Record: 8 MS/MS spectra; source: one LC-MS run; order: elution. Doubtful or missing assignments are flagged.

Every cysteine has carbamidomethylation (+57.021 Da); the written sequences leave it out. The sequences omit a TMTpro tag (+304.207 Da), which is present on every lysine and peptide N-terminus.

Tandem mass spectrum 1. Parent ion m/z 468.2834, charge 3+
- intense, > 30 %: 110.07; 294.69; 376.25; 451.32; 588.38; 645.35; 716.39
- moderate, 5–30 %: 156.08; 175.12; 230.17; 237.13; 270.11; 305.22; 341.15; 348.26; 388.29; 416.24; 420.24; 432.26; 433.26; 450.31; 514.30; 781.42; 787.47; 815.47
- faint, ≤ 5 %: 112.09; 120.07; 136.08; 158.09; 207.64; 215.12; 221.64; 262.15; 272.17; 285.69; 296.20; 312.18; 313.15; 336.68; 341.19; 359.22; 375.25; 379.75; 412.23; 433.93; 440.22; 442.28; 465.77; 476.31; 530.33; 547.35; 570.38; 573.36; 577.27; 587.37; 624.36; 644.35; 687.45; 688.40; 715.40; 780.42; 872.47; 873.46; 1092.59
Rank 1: APGDAVHK, 99%
Species: Mus musculus
Annotation: 110.07 is imm H, 645.35 is b4, 376.25 is b1, 451.32 is y1, 294.69 is y2++, 588.38 is y2, 716.39 is b5, 305.22 is whole tag, 270.11 is int(PGD), 341.15 is int(PGDA), 815.47 is b6, 348.26 is a1, 514.30 is y7++, 787.47 is a6, 237.13 is int(VH), 688.40 is a5, 687.45 is y3, 530.33 is b3, 577.27 is int(PGDAVH), 440.22 is int(PGDAV), 465.77 is y6++

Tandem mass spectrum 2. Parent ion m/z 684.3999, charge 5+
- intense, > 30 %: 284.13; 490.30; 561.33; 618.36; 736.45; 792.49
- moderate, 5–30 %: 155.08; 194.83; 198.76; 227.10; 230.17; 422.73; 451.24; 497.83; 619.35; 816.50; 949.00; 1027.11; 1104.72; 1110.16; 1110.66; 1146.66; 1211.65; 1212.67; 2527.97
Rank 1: GQAGPEGAAPAPEEDKKPKPAR, 60%
Annotation: 618.36 is b4, 490.30 is b2, 736.45 is y11+++, 792.49 is y13+++, 561.33 is b3, 284.13 is int(GPE), 227.10 is int(PE), 155.08 is int(GP), 1211.65 is b11

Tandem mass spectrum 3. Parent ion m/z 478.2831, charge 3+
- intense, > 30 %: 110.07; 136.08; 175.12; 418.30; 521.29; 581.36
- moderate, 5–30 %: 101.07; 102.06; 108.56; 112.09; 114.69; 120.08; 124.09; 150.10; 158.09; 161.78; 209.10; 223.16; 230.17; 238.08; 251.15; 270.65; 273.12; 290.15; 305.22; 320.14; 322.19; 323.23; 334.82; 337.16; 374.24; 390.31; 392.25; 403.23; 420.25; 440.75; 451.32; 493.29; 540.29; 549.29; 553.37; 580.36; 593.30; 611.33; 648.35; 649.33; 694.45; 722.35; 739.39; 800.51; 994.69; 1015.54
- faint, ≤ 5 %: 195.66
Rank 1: IYIQAHIDR, 99%
Species: Mus musculus
Annotation: 136.08 is imm Y, 418.30 is b1, 581.36 is b2, 175.12 is y1, 110.07 is imm H, 611.33 is y5, 101.07 is imm Q, 540.29 is y4, 305.22 is whole tag, 390.31 is a1, 403.23 is y3, 739.39 is y6, 722.35 is y6-NH3, 209.10 is int(AH), 694.45 is b3, 553.37 is a2, 270.65 is y4++, 251.15 is int(HI), 223.16 is int(HI-CO), 290.15 is y2, 158.09 is y1-NH3, 1015.54 is y8, 322.19 is int(AHI), 273.12 is y2-NH3, 112.09 is imm R-NH3

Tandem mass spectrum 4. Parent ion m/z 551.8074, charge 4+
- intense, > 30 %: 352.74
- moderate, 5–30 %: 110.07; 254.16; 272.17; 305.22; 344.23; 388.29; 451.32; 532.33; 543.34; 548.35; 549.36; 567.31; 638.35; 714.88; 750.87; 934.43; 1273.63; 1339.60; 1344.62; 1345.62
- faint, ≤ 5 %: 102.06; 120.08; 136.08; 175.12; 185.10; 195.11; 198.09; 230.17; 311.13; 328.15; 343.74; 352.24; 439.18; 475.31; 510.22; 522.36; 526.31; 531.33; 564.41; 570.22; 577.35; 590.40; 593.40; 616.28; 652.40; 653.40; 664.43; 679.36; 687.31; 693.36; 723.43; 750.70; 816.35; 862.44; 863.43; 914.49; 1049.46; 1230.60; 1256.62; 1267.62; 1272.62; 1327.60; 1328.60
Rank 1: FDAIYRGEEDPRK, 99%
Species: Mus musculus
Annotation: 352.74 is y3++, 750.87 is b10++, 451.32 is y1, 305.22 is whole tag, 567.31 is b2, 344.23 is y3-NH3++, 638.35 is b3, 136.08 is imm Y, 102.06 is imm E, 693.36 is b9++, 590.40 is y2-NH3, 120.08 is imm F, 914.49 is b5

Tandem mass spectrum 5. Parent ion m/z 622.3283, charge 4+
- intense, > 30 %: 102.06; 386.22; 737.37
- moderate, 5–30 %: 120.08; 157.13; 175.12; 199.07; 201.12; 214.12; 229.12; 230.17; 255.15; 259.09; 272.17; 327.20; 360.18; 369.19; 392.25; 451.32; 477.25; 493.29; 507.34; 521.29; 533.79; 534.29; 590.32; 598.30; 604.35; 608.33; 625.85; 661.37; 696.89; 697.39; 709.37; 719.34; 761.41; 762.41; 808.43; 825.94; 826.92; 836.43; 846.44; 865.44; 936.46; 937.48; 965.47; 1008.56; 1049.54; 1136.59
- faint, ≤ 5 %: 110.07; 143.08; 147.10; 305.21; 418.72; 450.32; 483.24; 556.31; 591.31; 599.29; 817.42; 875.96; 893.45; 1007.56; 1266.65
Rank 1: SESEVEEAAAIIAQRPDNPR, 99%
Species: Mus musculus
Annotation: 737.37 is b4, 386.22 is y3, 102.06 is imm E, 590.32 is y10++, 661.37 is y12++, 697.39 is y13++ isotope, 625.85 is y11++, 836.43 is b5, 696.89 is y13++, 936.46 is y8-NH3, 608.33 is b3, 521.29 is b2, 761.41 is y14++, 825.94 is y15++, 533.79 is y9++, 598.30 is y5, 709.37 is a4, 175.12 is y1, 272.17 is y2, 1049.54 is y9-NH3, 369.19 is y3-NH3, 719.34 is b4-H2O, 937.48 is a6, 259.09 is int(EE), 865.44 is y7-NH3, 201.12 is int(EV-CO), 477.25 is y8++, 965.47 is b6, 255.15 is y2-NH3, 214.12 is int(AAA), 229.12 is int(EV), 493.29 is a2, 327.20 is int(AAAI), 392.25 is b1, 305.21 is whole tag, 483.24 is y4-H2O, 817.42 is y15-NH3++, 143.08 is int(AA)

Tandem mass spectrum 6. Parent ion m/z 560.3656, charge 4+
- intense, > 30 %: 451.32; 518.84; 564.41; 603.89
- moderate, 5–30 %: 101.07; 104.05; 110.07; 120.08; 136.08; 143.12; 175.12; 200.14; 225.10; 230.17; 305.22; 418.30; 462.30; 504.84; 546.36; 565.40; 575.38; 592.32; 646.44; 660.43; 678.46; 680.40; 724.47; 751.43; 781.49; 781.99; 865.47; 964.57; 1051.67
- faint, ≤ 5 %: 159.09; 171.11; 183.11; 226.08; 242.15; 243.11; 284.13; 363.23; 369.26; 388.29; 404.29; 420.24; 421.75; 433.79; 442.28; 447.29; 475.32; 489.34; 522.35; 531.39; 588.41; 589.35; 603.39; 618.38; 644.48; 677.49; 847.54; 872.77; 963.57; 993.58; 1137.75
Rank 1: KEGLLGLQNLLK, 99%
Annotation: 603.89 is b6++, 451.32 is y1, 564.41 is y2, 518.84 is b4++, 660.43 is b7++, 575.38 is b5++, 101.07 is imm Q, 462.30 is b3++, 305.22 is whole tag, 724.47 is b8++, 143.12 is int(GL-CO), 677.49 is y3, 243.11 is int(QN), 433.79 is b2++, 369.26 is b1++, 242.15 is int(LQ), 171.11 is int(GL)

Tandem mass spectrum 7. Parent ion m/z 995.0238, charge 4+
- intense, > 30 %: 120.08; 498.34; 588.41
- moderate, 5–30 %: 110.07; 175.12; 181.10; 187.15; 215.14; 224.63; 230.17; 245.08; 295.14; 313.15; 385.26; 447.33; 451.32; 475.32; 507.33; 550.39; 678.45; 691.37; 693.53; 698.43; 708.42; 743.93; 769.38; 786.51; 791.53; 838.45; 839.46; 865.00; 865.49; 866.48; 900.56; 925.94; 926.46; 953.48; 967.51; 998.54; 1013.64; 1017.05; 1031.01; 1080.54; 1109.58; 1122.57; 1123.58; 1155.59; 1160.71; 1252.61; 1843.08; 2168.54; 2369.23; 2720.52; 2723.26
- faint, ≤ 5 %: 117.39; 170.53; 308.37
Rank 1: GIIPTNLFLQDEDEDEDELAGKSPEDLPLR, 90%
Species: Mus musculus
Annotation: 588.41 is b3, 498.34 is y4, 120.08 is imm F, 475.32 is b2, 900.56 is b6, 839.46 is y7, 295.14 is int(PTN-H2O), 175.12 is y1, 313.15 is int(PTN), 708.42 is y10++, 865.49 is y13++ isotope, 385.26 is y3, 1013.64 is b7, 1160.71 is b8, 865.00 is y13++, 743.93 is y11++, 245.08 is int(DE), 786.51 is b5, 447.33 is a2

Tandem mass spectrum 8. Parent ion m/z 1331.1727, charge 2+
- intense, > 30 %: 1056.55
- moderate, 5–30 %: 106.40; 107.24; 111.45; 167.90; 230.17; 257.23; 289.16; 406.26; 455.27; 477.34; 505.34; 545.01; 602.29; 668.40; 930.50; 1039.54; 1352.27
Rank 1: TVYFDFQVGEDPPLFPSENR, 90%
Species: Mus musculus
Annotation: 1056.55 is y9, 406.26 is b1, 1039.54 is y9-NH3, 505.34 is b2, 602.29 is y5, 668.40 is b3, 930.50 is b5, 289.16 is y2, 477.34 is a2

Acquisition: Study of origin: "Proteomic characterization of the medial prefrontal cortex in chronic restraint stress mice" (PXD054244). Biological source: Mus musculus. Sample conditions: material: medial prefrontal cortex. Digestion was done with trypsin. Instrument = Orbitrap Fusion Lumos.